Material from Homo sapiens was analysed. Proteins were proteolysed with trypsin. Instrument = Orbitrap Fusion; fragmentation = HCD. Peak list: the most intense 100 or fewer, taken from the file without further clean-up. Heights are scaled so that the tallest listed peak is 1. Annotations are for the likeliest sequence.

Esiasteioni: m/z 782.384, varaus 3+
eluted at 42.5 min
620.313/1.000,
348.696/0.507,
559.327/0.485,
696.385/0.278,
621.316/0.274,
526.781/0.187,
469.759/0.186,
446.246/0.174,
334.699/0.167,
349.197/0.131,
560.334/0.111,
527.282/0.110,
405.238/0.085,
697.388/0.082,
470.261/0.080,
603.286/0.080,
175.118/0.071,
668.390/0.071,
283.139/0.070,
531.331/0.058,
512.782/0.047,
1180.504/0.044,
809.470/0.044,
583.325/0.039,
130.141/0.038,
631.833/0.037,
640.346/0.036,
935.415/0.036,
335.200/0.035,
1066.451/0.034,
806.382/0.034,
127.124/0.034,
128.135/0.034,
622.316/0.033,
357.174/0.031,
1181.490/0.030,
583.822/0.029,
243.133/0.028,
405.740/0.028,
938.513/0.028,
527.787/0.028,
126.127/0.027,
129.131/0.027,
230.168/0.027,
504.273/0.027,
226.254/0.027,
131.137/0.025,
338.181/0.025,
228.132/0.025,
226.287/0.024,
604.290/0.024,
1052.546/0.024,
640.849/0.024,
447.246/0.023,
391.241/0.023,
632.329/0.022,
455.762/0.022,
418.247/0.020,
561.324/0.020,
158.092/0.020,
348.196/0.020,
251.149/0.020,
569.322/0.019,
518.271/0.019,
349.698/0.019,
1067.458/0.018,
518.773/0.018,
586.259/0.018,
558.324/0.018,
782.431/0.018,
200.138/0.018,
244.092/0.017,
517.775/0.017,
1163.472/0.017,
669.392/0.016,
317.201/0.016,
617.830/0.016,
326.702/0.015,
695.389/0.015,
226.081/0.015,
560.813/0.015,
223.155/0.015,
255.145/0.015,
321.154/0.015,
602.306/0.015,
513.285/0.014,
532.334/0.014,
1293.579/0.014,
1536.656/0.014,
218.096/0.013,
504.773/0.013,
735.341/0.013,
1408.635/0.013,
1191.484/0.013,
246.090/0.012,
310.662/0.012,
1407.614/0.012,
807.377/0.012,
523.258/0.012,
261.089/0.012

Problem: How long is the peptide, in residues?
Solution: 18 residues.

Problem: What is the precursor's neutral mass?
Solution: The m/z less the proton mass (1.00728), all multiplied by 3, is 2344.130 Da.

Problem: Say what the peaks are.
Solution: 175.118 y1 +R; 338.181 y2 +Y; 523.258 y4 +GQ; 620.313 y5 +P; 310.662 y5(2+); 735.341 y6 +D; 806.382 y7 +A; 935.415 y8 +E; 1066.451 y9 +M; 1180.504 y10 +N; 1293.579 y11 +L; 1407.614 y12 +N; 1536.656 y13 +E; 317.201 b1 +(+229.16)-S; 446.246 b2 +E; 559.327 b3 +L; 696.385 b4 +H; 348.696 b4(2+); 809.470 b5 +I; 405.238 b5(2+); 938.513 b6 +E; 469.759 b6(2+); 1052.546 b7 +N; 526.781 b7(2+); 583.325 b8(2+) +L; 640.346 b9(2+) +N; 158.092 y1-17; 321.154 y2-17; 603.286 y5-17; 1163.472 y10-17; 517.775 b7-18(2+); 518.271 b7-17(2+); 631.833 b9-17(2+); 418.247 a2; 531.331 a3; 668.390 a4; 200.138 internal NL-28; 218.096 internal NM-28; 223.155 internal LH-28; 226.081 internal EN-18; 228.132 internal NL; 243.133 internal EL; 244.092 internal EN; 246.090 internal NM; 251.149 internal LH; 261.089 internal ME; 283.139 internal PGQ; 357.174 internal IEN; 470.261 internal IENL; 230.168 cleaved tag; 126.127 reporter; 127.124 reporter; 128.135 reporter; 129.131 reporter; 130.141 reporter; 131.137 reporter; 349.197 b4(2+)+i; 349.698 b4(2+)+2i; 405.740 b5(2+)+i; 447.246 b2+i; 518.773 b7-17(2+)+i; 527.282 b7(2+)+i; 527.787 b7(2+)+2i; 532.334 a3+i; 560.334 b3+i; 583.822 b8(2+)+i; 604.290 y5-17+i; 621.316 y5+i; 622.316 y5+2i; 632.329 b9-17(2+)+i; 640.849 b9(2+)+i; 669.392 a4+i; 697.388 b4+i; 1067.458 y9+i

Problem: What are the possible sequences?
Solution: (+229.16)-SELHIENLNMEADPGQYR
Estimated confidence: 99%
Lower-ranked matches: none

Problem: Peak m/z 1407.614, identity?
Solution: The peak at m/z 1407.614 comes from y12, that is, the last 12 residues (NLNMEADPGQYR), charge 1+.

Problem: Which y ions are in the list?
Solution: y1, y2, y4, y5, y6, y7, y8, y9, y10, y11, y12 and y13.